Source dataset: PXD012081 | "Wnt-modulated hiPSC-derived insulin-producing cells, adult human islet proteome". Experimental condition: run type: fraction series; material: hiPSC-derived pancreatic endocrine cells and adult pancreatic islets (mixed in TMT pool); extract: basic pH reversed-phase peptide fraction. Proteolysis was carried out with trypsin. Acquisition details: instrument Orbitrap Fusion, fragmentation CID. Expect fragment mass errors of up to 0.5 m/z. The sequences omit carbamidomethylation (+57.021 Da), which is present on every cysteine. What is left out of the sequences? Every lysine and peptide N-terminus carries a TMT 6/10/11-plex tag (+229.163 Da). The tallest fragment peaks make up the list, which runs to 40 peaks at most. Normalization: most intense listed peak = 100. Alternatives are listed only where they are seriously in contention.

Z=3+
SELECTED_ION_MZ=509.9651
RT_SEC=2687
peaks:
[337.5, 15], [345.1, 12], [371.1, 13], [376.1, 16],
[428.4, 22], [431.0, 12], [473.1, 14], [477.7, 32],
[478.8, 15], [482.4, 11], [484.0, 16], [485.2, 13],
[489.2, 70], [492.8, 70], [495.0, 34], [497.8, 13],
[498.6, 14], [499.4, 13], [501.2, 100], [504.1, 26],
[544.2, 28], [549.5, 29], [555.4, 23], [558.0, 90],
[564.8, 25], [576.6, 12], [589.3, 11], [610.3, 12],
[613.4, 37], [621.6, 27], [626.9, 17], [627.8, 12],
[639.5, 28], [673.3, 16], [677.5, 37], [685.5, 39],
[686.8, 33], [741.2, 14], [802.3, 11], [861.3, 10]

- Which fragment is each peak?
  337.5  y5^2+
428.4  b5^2+
482.4  b2-NH3
484.0  b6-H2O^2+
492.8  b6^2+
504.1  p-H2O^3+
544.2  y4
549.5  b7^2+
613.4  b8^2+
673.3  y5
677.5  b9^2+
802.3  y6

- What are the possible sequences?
  LRQVEELQQR
Reliability: 99%

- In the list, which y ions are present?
  y4, y5 and y6.

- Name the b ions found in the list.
  b5, b6, b7, b8 and b9.